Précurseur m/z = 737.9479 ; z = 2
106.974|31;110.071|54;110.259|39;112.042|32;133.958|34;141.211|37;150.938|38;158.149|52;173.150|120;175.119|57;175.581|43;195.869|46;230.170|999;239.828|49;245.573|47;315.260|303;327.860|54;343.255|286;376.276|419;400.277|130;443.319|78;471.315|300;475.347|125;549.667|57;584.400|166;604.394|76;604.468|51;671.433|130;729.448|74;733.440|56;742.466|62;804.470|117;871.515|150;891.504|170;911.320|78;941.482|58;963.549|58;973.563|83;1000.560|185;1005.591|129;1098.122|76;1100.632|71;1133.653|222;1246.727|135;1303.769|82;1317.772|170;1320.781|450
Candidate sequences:
#1 [TMT6plex]-LGALSAEEVK[TMT6plex] 99%
Theoretical neutral mass: 1473.8808 Da
Mass error: +0.3 ppm
Intensity explained: 61%
Backbone bonds with an ion: 9 of 9
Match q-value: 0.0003
Measured neutral mass: 1473.881 Da
Identified fragments:
230.170,intact tag
315.260,a1
343.255,b1
376.276,y1
400.277,b2
443.319,a3
471.315,b3
475.347,y2
584.400,b4
604.394,y3
671.433,b5
729.448,prec-NH3(2+)
733.440,y4
742.466,b6
804.470,y5
871.515,b7
891.504,y6
1000.560,b8

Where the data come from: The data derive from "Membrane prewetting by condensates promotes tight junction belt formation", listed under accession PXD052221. Sample organism: Canis lupus familiaris. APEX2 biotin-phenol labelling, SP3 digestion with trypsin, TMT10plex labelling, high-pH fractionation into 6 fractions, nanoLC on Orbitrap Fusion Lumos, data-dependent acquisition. Experimental condition: strain: MDCK-II. Protease: trypsin. Source instrument: Orbitrap Fusion Lumos.